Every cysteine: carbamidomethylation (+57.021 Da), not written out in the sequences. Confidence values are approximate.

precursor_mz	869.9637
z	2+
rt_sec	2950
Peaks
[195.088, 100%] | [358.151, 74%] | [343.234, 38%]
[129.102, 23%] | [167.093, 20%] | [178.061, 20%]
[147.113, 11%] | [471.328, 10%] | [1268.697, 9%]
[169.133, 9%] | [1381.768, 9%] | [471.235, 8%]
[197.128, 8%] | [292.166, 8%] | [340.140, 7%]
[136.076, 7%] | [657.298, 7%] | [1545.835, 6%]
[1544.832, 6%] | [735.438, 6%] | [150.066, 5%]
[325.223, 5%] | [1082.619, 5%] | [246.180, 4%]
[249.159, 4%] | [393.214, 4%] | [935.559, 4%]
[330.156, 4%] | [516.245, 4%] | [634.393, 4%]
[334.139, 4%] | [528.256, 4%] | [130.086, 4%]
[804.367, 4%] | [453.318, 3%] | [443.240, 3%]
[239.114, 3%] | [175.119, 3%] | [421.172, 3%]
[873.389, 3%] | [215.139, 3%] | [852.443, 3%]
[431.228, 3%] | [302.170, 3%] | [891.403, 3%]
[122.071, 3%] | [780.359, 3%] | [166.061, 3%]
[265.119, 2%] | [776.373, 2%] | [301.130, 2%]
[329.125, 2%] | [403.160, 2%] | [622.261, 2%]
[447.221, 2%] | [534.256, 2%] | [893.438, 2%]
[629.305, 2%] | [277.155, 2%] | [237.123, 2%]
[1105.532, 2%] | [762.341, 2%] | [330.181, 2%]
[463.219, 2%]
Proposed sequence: GHYLGEFSITYKPVK (high, 99%)
Intensity explained: 88%; Source protein: Small ribosomal subunit protein uS19 (RPS15, P62841); Residues: 113-127; Residues whose order the peaks leave open: G1-H2
Peak identities:
- y1-18, 129.102
- y1-17, 130.086
- Y immonium, 136.076
- y1, 147.113
- a2, 167.093
- int PV-28, 169.133
- b2, 195.088
- int PV, 197.128
- int IT, 215.139
- int TY-28, 237.123
- y2, 246.180
- int YL-28, 249.159
- int TY, 265.119
- int YL, 277.155
- int YK, 292.166
- int HY, 301.130
- int SIT, 302.170
- y3-18, 325.223
- a3, 330.156
- int GEF, 334.139
- b3-18, 340.140
- y3, 343.234
- b3, 358.151
- int TYK, 393.214
- int GEFS, 421.172
- a4, 443.240
- int LGEF, 447.221
- y4-18, 453.318
- int YLGE, 463.219
- b4, 471.235
- y4, 471.328
- b5, 528.256
- a6, 629.305
- y5, 634.393
- b6, 657.298
- y6, 735.438
- a7, 776.373
- b7, 804.367
- b8-18, 873.389
- b8, 891.403
- y8, 935.559
- y9, 1082.619
- b10, 1105.532
- y11, 1268.697
- y12, 1381.768
- y13, 1544.832
- y13 M+1, 1545.835

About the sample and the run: Sample organism: Homo sapiens. The sample: clinical group: histologically normal; time: fetal; material: ovary; extract: basic reversed-phase peptide fractionation; method: basic reversed-phase fractionation, LTQ Orbitrap Elite; fraction: 16. The experiment used HCD for fragmentation.